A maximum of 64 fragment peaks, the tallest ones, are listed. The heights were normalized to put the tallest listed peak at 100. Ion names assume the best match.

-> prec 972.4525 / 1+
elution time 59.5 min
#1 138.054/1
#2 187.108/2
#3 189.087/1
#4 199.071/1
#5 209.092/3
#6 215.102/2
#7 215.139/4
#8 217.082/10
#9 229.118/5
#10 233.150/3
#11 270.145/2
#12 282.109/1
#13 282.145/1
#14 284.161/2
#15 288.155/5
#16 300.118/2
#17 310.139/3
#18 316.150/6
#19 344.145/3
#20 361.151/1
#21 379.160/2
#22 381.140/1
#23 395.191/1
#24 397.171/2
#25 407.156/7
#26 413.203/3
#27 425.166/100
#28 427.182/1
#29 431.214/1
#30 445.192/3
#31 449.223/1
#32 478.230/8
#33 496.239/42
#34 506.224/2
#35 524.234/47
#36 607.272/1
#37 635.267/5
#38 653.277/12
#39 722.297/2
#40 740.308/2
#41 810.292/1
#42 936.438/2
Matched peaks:
y_2+	233.150
y_4+	449.223
b_2+	209.092
b_3+	310.139
b_4+	425.166
b_5+	524.234
b_6+	653.277
b_7+	740.308
y_2-H2O+	215.139
y_4-H2O+	431.214
b_4-H2O+	407.156
b_5-H2O+	506.224
b_6-H2O+	635.267
b_7-H2O+	722.297
a_3+	282.145
a_4+	397.171
a_5+	496.239
int(DV-CO)	187.108
int(ST)	189.087
int(TD-H2O)	199.071
int(DV)	215.102
int(TD)	217.082
int(VE)	229.118
int(TDV)	316.150
int(DVE)	344.145
int(PTDV)	413.203
int(TDVE)	445.192
Putative peptide: [Gln->pyro-Glu]-QPTDVESTL [99%]
Molecular formula: C41H65N9O18
Cleavages seen: 6 of 8
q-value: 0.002
Precursor neutral mass: 971.445 Da
Order not fixed by the main ion series: Q1-P2, T8-L9

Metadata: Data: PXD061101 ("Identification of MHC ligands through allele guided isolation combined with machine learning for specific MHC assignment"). organism=Homo sapiens. W6/32 immunoprecipitation of MHC class I from CHAPS lysates, TFA elution, split onto C18 Sep-Pak with 5/20/35/50% ACN or sequential elution, C18 desalting; nanoLC (EASY-nLC 1200, C18-AQ, 44 min) on Orbitrap Exploris 480 / Q Exactive, DDA. Experimental condition: strain: LP-1; material: cell line MHC class I immunopeptides; extract: 20% acetonitrile C18 elution. Which protease was used? None; the peptides were measured undigested. The fragments were produced by HCD.